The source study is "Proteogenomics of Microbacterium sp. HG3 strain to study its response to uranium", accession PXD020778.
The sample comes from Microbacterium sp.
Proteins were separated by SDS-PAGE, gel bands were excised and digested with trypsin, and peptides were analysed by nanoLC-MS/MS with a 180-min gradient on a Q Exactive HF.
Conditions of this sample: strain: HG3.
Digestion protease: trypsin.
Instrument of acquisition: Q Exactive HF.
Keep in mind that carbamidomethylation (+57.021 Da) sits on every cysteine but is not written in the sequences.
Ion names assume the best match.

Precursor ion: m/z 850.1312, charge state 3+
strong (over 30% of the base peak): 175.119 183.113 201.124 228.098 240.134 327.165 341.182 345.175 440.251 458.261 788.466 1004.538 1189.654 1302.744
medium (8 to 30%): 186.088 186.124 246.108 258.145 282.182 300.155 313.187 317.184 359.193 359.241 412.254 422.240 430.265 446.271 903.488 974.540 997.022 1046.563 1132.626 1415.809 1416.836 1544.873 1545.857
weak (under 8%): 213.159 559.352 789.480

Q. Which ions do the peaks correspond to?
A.
201.124 b2
1189.654 y11
240.134 b3-H2O
1004.538 y9
327.165 b4-H2O
175.119 y1
1302.744 y12
228.098 int(TGS-H2O)
788.466 y7
345.175 b4
440.251 b5-H2O
458.261 b5
183.113 b2-H2O
258.145 b3
246.108 int(TGS)
359.193 int(TGSI)
1415.809 y13
430.265 a5
1132.626 y10
903.488 y8
1544.873 y14
317.184 a4
446.271 y4
359.241 y3
186.088 int(GQ)
186.124 int(GK)
559.352 y5
213.159 int(IV)

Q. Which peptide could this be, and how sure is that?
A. VTGSIVFDGQELLGKTDTQLSAIR, probability 90%

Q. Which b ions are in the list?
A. b2, b3, b4 and b5.

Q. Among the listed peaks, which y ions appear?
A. y1, y3, y4, y5, y7, y8, y9, y10, y11, y12, y13 and y14.